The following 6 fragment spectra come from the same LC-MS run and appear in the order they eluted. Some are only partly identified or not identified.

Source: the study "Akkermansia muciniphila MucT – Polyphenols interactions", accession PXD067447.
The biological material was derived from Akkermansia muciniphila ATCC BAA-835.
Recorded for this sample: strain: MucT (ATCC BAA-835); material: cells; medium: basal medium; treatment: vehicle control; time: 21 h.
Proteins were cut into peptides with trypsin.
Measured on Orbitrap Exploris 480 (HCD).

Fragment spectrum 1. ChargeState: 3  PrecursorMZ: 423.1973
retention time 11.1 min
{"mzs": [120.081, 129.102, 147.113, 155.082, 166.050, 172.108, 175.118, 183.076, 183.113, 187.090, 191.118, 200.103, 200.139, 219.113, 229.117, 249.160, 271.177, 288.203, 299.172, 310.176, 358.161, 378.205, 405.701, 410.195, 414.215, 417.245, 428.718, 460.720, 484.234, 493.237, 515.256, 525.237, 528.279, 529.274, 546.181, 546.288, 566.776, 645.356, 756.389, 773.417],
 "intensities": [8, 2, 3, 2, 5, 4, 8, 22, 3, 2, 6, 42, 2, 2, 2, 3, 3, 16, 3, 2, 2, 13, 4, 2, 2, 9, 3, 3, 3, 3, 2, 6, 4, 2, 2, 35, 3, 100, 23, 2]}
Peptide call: AFETPM(ox)DERR (90%)
Cleavages seen: 4 of 9 | Protein: Small ribosomal subunit protein bS21 (rpsU, B2UNE2)
Fragment matches: 120.081 Imm-F; 175.118 y(1); 525.237 y(8)^2+; 191.118 a(2); 493.237 y(8)-64^2+; 428.718 y(7)-64^2+; 460.720 y(7)^2+; 410.195 y(6)^2+; 219.113 b(2)
Probable co-eluting peptide: AQVEEIR, 2+, precursor 422.73. Ions: 200.103 b(2); 288.203 y(2); 299.172 b(3); 417.245 y(3); 546.288 y(4); 645.356 y(5); 773.417 y(6)

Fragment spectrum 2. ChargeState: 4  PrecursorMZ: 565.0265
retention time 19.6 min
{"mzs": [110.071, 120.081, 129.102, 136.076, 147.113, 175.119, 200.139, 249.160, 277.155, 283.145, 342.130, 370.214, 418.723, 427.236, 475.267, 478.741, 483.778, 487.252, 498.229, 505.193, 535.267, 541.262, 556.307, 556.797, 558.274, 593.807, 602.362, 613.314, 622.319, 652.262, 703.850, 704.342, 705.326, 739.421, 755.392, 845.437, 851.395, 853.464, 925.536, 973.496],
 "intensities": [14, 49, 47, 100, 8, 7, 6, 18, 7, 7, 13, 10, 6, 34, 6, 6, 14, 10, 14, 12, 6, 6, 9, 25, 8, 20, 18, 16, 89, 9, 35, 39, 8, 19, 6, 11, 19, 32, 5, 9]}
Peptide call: AKPDEYFYGGGVQNGRFSHK (90%)
Cleavages seen: 8 of 19 | Protein: Glycoside hydrolase family 31 (Amuc_1008, B2UQU9)
Fragment matches: 136.076 Imm-Y; 622.319 y(12)^2+; 120.081 Imm-F; 129.102 y(1)-18; 703.850 y(13)^2+; 593.807 y(11)^2+; 851.395 b(7); 613.314 y(12)-18^2+; 110.071 Imm-H; 342.130 internal-PDE; 505.193 internal-PDEY; 845.437 y(7); 487.252 y(8)^2+; 973.496 y(8); 652.262 internal-PDEYF; 147.113 y(1); 541.262 b(5); 200.139 b(2); 478.741 y(8)-17^2+

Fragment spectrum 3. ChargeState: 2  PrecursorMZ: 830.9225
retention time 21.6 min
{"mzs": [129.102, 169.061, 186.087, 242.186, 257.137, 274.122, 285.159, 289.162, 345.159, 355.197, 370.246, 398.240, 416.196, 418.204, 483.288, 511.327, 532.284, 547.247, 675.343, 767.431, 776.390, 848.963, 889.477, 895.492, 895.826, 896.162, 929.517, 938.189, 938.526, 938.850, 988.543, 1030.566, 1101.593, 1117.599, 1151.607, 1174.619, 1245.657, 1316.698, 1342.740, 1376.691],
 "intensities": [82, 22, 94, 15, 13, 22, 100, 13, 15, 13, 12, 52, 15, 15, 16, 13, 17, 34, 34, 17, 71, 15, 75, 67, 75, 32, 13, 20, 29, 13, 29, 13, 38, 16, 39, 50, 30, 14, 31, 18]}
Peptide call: AMAAAAGSTVNALGTAQR (90%)
Cleavages seen: 8 of 17
Fragment matches: 1174.619 y(12); 1245.657 y(13); 274.122 b(3); 532.284 y(5); 1117.599 y(11); 416.196 b(5); 345.159 b(4); 1316.698 y(14); 1030.566 y(10); 929.517 y(9)
Probable co-eluting peptide: GQVIIKPGTVKPHKNFKAEVYVLTKEEGGR, 4+, precursor 831.47. Ions: 186.087 b(2); 285.159 b(3); 289.162 y(3); 398.240 b(4); 418.204 y(4); 511.327 b(5); 547.247 y(5); 675.343 y(6); 776.390 y(7); 889.477 y(8); 988.543 y(9); 1151.607 y(10)

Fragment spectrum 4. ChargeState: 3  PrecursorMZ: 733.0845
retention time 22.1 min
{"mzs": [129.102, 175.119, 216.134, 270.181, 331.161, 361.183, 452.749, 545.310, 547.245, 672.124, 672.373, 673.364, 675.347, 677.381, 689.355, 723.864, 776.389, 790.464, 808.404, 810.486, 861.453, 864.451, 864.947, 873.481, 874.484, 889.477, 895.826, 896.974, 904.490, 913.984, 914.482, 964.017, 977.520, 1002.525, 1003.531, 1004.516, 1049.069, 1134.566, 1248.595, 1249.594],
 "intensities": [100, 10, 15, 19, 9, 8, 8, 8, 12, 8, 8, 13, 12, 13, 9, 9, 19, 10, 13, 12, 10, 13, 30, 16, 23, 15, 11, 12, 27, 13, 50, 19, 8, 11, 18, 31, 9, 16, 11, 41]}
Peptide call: SIRKEPVPSLSVPDHPLTPK (60%)
Fragment matches: 129.102 y(1)-18; 904.490 y(8); 810.486 b(7); 861.453 b(16)-18^2+; 452.749 y(8)^2+
Probable co-eluting peptide: SKDMESIQAIADR, 2+, precursor 732.37. Ions: 175.119 y(1); 216.134 b(2); 331.161 b(3); 361.183 y(3); 673.364 y(6); 873.481 y(8); 1002.525 y(9); 1248.595 y(11)

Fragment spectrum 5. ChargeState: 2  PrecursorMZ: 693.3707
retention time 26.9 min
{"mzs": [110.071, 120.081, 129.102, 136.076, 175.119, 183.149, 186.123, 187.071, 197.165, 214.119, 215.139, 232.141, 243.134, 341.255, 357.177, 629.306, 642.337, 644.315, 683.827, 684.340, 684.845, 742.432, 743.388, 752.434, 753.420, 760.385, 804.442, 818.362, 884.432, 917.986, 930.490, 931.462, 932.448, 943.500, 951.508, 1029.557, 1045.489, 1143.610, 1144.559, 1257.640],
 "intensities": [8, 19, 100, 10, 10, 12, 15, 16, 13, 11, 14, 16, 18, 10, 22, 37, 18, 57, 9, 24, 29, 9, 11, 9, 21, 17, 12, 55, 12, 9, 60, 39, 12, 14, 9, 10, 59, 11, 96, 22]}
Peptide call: LENVGIEDLGQAK (90%)
Cleavages seen: 4 of 12 | Protein: Chaperonin GroEL (groEL, B2UKV8)
Fragment matches: 129.102 y(1)-18; 930.490 y(9); 357.177 b(3); 243.134 b(2); 760.385 y(7); 215.139 a(2); 1143.610 y(11); 1029.557 y(10)

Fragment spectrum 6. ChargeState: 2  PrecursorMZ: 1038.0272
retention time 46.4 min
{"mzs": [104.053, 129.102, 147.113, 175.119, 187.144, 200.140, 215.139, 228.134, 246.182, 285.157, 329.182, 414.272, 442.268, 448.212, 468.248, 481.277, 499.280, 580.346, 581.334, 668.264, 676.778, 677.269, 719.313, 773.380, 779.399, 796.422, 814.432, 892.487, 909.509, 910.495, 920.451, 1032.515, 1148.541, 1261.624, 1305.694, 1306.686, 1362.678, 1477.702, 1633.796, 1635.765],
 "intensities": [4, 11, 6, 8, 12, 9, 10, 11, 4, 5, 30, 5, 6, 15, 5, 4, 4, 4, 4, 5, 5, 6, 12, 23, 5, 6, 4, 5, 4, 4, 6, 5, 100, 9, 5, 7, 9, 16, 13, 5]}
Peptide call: TINIGVDTLPMFPLDASDR (99%)
Cleavages seen: 11 of 18 | Protein: Glutamine synthetase catalytic region (Amuc_1258, B2URJ8)
Fragment matches: 1148.541 y(10); 329.182 b(3); 773.380 y(7); 1477.702 y(13); 448.212 y(4); 1633.796 y(15); 187.144 a(2); 228.134 internal-IN; 215.139 b(2); 1362.678 y(12); 1261.624 y(11); 200.140 internal-IN-28; 175.119 y(1); 920.451 y(8); 796.422 b(8)-18; 442.268 b(4); 285.157 internal-NIG; 414.272 a(4); 581.334 b(6)-17; 104.053 Imm-M; 814.432 b(8); 481.277 b(5)-18; 909.509 b(9)-18; 580.346 b(6)-18; 910.495 b(9)-17